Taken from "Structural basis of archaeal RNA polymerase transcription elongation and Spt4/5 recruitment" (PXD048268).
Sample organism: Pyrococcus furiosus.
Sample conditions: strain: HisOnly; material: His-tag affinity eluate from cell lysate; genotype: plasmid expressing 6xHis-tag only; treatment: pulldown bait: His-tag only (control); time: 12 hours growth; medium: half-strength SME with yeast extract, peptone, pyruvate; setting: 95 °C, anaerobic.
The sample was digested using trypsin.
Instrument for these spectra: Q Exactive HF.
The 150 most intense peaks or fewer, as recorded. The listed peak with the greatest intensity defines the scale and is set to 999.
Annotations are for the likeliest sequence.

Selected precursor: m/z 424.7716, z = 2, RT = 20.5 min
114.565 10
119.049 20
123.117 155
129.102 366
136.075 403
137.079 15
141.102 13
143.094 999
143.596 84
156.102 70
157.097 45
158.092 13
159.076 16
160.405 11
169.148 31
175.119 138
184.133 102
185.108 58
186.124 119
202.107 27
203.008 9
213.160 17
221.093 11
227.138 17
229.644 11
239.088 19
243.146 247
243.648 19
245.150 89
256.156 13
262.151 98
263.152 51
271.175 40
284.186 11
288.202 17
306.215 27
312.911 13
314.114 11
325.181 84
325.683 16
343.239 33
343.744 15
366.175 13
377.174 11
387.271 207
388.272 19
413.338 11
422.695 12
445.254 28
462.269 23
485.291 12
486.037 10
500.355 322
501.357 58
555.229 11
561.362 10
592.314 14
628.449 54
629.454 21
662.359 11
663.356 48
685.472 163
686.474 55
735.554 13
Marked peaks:
| m/z | ion |
|---|---|
| 175.12 | y1 +R |
| 288.20 | y2 +I |
| 387.27 | y3 +V |
| 500.36 | y4 +I |
| 628.45 | y5 +K |
| 685.47 | y6 +G |
| 343.24 | y6^2+ |
| 221.09 | b2 +YG |
| 462.27 | b4 +KI |
| 158.09 | y1-17 |
| 271.18 | y2-17 |
| 306.22 | y5-17^2+ |
| 136.08 | Imm-Y |
| 137.08 | Imm-Y 13C |
| 343.74 | y6^2+ 13C |
| 388.27 | y3 13C |
| 501.36 | y4 13C |
| 629.45 | y5 13C |
| 686.47 | y6 13C |
Leading candidate: YGKIVIR
P(correct): 0.99
Also possible: none found
Elemental formula: C40H69N11O9
Calculated mass: 847.5280 Da
Error: +0.8 ppm
Share of listed intensity explained: 35%
Backbone bonds with an ion: 6 of 6
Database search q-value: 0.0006
Precursor neutral mass: 847.529 Da
Residues the ladder does not order: none